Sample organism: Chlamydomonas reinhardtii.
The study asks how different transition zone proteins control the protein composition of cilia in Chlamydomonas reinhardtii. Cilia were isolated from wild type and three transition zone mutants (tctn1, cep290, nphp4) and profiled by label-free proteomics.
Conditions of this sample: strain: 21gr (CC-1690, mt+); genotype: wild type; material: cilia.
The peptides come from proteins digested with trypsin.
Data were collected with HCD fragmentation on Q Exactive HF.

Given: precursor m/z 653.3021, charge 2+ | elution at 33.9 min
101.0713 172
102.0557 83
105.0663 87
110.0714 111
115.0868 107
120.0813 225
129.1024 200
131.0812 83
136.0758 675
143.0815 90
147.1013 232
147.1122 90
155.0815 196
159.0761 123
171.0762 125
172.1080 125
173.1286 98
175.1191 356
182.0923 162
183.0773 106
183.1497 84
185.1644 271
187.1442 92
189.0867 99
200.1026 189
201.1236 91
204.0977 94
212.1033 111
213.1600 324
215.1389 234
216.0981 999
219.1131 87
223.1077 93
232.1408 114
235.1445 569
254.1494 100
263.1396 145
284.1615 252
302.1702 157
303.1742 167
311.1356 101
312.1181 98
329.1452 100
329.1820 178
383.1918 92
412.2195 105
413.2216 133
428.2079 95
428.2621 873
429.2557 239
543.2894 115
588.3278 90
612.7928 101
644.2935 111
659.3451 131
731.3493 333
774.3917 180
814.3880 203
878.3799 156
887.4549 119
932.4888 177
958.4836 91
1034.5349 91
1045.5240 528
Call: QAEVM(ox)GMDPVGR (99%)
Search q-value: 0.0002
Source protein: Flagellar associated protein (CHLRE_05g238280v5, A0A2K3DSZ7)
Location: 163-174
Protein's organism: Chlamydomonas reinhardtii
Peaks accounted for:
175.1191 → y1+
232.1408 → y2+
428.2621 → y4+
543.2894 → y5+
731.3493 → y7+
878.3799 → y8+
200.1026 → b2+
329.1452 → b3+
428.2079 → b4+
814.3880 → y8-CH4SO+
182.0923 → b2-H2O+
183.0773 → b2-NH3+
311.1356 → b3-H2O+
312.1181 → b3-NH3+
101.0713 → a1+
172.1080 → a2+
644.2935 → precursor-H2O++
254.1494 → int PVG
102.0557 → imm. E